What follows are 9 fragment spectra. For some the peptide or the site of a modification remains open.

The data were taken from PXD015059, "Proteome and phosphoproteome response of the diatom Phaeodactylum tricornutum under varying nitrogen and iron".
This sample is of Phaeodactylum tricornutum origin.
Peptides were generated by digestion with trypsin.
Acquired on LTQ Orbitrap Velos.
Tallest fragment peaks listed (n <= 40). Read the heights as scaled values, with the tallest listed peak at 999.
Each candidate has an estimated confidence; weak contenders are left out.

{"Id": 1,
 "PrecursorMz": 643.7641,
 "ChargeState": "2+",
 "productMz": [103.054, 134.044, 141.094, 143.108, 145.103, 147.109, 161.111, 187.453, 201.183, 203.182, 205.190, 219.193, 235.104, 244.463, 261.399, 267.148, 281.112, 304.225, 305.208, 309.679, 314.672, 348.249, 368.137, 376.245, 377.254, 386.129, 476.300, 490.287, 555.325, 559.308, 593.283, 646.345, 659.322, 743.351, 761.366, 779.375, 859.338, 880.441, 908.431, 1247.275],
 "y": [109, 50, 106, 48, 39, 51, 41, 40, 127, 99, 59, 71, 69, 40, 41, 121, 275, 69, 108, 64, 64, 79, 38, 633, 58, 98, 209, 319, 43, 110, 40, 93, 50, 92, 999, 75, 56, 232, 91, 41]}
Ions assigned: 134.044 is y1; 281.112 is y2; 305.208 is intact tag; 348.249 is a1; 376.245 is b1; 490.287 is b2; 559.308 is b3-98; 646.345 is b4-98; 761.366 is b5-98; 859.338 is b5; 908.431 is b6-98
Shortlist:
1. [iTRAQ8plex]-ANS[Phospho]SDFFD (leaning)
2. [iTRAQ8plex]-ANSS[Phospho]DFFD (doubtful)
Too few site-determining ions to place the modification firmly.

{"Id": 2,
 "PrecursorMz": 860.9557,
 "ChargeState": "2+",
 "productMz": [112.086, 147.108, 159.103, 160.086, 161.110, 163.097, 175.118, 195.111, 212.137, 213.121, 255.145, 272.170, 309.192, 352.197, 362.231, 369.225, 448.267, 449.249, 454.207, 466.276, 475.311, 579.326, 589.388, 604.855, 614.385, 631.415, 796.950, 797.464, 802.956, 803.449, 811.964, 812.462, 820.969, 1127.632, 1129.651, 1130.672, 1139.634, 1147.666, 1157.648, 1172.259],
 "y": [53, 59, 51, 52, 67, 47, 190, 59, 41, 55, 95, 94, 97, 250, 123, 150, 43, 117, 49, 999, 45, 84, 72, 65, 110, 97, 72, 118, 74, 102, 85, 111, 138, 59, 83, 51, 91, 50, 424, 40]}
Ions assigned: 112.086 is imm R-17; 175.118 is y1; 195.111 is int PP; 255.145 is y2-17; 272.170 is y2; 352.197 is y3-17; 362.231 is b1; 369.225 is y3; 448.267 is y4-18; 449.249 is y4-17; 466.276 is y4; 475.311 is b2; 579.326 is b9-98^2+; 614.385 is b3-17; 631.415 is b3; 811.964 is precursor-98^2+; 812.462 is precursor-98^2+ 13C; 1157.648 is b9-98
Shortlist:
1. [iTRAQ8plex]-GLRPASTST[Phospho]PPPR (fairly confident)
2. [iTRAQ8plex]-GLRPAS[Phospho]TSTPPPR (doubtful)
Too few site-determining ions to place the modification firmly.
Mass error: -0.4 ppm

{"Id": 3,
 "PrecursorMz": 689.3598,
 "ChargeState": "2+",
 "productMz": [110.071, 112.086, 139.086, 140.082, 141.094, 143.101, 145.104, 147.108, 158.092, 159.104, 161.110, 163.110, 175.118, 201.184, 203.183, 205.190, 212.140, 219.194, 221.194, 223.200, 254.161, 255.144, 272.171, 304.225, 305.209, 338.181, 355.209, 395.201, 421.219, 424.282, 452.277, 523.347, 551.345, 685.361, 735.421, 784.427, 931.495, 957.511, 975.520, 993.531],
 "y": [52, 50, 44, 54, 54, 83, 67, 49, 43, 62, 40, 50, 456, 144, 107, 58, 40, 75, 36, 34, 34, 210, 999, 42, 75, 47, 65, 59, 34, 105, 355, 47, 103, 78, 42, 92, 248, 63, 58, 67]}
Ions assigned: 112.086 is imm R-17; 158.092 is y1-17; 175.118 is y1; 254.161 is y2-18; 255.144 is y2-17; 272.171 is y2; 355.209 is y3-98; 424.282 is a1; 452.277 is b1; 523.347 is a2; 551.345 is b2; 735.421 is b4-18
Shortlist:
1. [iTRAQ8plex]-FVTTATT[Phospho]PR (fairly confident)
2. [iTRAQ8plex]-FVTT[Phospho]ATTPR (doubtful)
Too few site-determining ions to place the modification firmly.
Mass error: +3.1 ppm

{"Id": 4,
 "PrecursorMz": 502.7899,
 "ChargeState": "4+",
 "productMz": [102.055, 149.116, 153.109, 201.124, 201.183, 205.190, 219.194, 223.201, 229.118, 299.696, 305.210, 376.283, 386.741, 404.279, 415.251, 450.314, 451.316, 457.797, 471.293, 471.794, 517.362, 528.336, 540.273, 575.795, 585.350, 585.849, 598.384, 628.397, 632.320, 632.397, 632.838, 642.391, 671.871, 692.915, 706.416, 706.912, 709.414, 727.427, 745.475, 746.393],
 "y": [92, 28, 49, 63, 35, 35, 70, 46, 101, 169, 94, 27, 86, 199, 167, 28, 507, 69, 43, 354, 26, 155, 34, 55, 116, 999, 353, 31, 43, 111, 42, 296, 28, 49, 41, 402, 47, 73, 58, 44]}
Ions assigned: 102.055 is imm E; 305.210 is intact tag; 376.283 is a1; 404.279 is b1; 451.316 is y1; 517.362 is b2; 540.273 is y6^2+; 575.795 is y7^2+; 632.397 is b3; 671.871 is b9^2+; 745.475 is b4; 746.393 is y10^2+
Shortlist:
1. [iTRAQ8plex]-VLDLIAHM[Oxidation]ESQK[iTRAQ8plex] (confident)
Mass error: +1.0 ppm
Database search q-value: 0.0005

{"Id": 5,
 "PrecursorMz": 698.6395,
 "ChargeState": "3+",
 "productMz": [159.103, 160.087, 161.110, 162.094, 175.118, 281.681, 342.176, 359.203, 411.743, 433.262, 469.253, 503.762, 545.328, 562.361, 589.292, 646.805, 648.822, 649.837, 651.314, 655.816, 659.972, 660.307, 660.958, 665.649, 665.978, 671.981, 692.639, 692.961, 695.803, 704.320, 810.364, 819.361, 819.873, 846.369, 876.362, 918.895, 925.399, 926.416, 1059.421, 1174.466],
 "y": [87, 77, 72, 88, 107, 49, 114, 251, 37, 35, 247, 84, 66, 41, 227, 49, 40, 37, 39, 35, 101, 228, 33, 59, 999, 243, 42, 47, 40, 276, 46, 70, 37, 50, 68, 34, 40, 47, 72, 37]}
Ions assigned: 175.118 is y1; 281.681 is b2^2+; 342.176 is y3-17; 359.203 is y3; 411.743 is b4^2+; 469.253 is b5^2+; 503.762 is b6-98^2+; 545.328 is b2-17; 562.361 is b2; 589.292 is y5; 646.805 is b9-98^2+; 665.978 is precursor-98^3+; 692.639 is precursor-18^3+; 692.961 is precursor-17^3+; 695.803 is b9^2+; 704.320 is y6; 819.361 is y7; 876.362 is y8; 1059.421 is y10-98; 1174.466 is y11-98
Shortlist:
1. [iTRAQ8plex]-TRPYDS[Phospho]NGDDTEPSR (confident)
Mass error: -1.9 ppm
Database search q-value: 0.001

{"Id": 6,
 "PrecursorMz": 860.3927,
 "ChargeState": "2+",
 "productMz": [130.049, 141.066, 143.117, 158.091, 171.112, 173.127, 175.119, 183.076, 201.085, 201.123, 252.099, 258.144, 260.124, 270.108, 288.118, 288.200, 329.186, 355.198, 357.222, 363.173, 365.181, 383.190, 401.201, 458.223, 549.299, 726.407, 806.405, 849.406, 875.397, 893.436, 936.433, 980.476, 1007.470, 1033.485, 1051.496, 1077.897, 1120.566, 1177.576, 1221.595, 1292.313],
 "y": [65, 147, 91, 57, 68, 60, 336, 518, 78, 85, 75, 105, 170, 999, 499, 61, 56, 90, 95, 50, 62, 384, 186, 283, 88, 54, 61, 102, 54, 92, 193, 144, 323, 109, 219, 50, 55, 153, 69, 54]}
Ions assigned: 130.049 is b1; 143.117 is int LG-28; 158.091 is y1-17; 171.112 is int LG; 173.127 is int SL-28; 175.119 is y1; 183.076 is b2-18; 201.085 is b2; 201.123 is int SL; 258.144 is int SLG; 260.124 is a3; 270.108 is b3-18; 288.118 is b3; 288.200 is y2; 357.222 is y3-18; 383.190 is b4-18; 401.201 is b4; 458.223 is b5; 549.299 is y5; 806.405 is y8-98; 893.436 is y9-98; 980.476 is y10-98; 1051.496 is y11-98; 1221.595 is y13-98
Shortlist:
1. [Acetyl]-SASLGIASSS[Phospho]TSSSSLR (doubtful)
2. [Acetyl]-SASLGIASSSTS[Phospho]SSSLR (doubtful)
3. [Acetyl]-SASLGIASSST[Phospho]SSSSLR (doubtful)
4. [Acetyl]-SASLGIASSSTSSSS[Phospho]LR (doubtful)
Too few site-determining ions to place the modification firmly.

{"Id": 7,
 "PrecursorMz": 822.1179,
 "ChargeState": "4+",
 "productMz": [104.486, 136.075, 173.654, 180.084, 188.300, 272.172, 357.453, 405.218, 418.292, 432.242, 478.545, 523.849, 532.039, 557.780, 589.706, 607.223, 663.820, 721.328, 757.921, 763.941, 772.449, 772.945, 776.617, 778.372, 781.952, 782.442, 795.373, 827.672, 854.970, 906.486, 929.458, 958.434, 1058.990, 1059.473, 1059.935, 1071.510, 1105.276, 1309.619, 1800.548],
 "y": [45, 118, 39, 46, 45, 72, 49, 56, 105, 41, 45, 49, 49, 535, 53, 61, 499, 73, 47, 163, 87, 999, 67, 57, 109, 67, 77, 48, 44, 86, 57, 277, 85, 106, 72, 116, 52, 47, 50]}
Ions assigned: 136.075 is imm Y; 272.172 is y2; 557.780 is y10^2+; 663.820 is y12^2+; 721.328 is y13^2+; 795.373 is b6; 958.434 is b7; 1071.510 is b8; 1309.619 is y12-17
Shortlist:
1. [iTRAQ8plex]-SGSSDGYLGS[Phospho]DSFSLDPDPSTGTERNPR (tentative)
2. [iTRAQ8plex]-SGSSDGYLGSDS[Phospho]FSLDPDPSTGTERNPR (doubtful)
3. [iTRAQ8plex]-SGSSDGYLGSDSFS[Phospho]LDPDPSTGTERNPR (doubtful)
Too few site-determining ions to place the modification firmly.

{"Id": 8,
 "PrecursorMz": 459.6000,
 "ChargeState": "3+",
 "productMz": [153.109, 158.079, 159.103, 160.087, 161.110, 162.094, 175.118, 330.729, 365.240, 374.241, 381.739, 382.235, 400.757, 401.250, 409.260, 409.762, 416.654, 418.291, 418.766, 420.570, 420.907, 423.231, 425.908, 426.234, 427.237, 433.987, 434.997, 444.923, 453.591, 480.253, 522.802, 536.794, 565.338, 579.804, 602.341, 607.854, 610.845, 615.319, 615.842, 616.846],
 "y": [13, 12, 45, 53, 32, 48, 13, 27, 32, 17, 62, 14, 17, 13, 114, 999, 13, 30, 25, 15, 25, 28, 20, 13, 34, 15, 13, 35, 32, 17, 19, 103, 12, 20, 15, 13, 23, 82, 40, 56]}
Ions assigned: 175.118 is y1; 381.739 is b4^2+; 418.291 is b1; 453.591 is precursor-18^3+; 480.253 is y9^2+; 522.802 is b7^2+; 615.319 is y6
Shortlist:
1. [iTRAQ8plex]-ITSRPGQTGR (fairly confident)
Mass error: -4.1 ppm
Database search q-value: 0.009

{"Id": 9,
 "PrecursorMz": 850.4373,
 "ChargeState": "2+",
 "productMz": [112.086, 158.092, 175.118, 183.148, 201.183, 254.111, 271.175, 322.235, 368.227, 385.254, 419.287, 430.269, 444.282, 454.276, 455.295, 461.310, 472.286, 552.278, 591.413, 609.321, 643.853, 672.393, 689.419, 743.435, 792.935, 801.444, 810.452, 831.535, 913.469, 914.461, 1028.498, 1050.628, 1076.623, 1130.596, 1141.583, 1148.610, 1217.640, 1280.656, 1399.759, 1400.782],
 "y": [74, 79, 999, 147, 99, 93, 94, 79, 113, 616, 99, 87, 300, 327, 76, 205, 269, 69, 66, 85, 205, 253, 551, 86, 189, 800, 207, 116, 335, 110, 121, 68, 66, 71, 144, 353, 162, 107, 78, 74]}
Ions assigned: 112.086 is imm R-17; 158.092 is y1-17; 175.118 is y1; 271.175 is y2-17; 368.227 is y3-17; 385.254 is y3; 454.276 is y4-98; 461.310 is b1; 609.321 is b9-98^2+; 672.393 is b3-17; 689.419 is b3; 743.435 is b4-17; 801.444 is precursor-98^2+; 913.469 is y9-98; 1028.498 is y10-98; 1130.596 is b8-18; 1141.583 is y11-98; 1148.610 is b8; 1217.640 is b9-98
Shortlist:
1. [iTRAQ8plex]-RIDAVSSDS[Phospho]PIR (confident)
Mass error: -0.5 ppm
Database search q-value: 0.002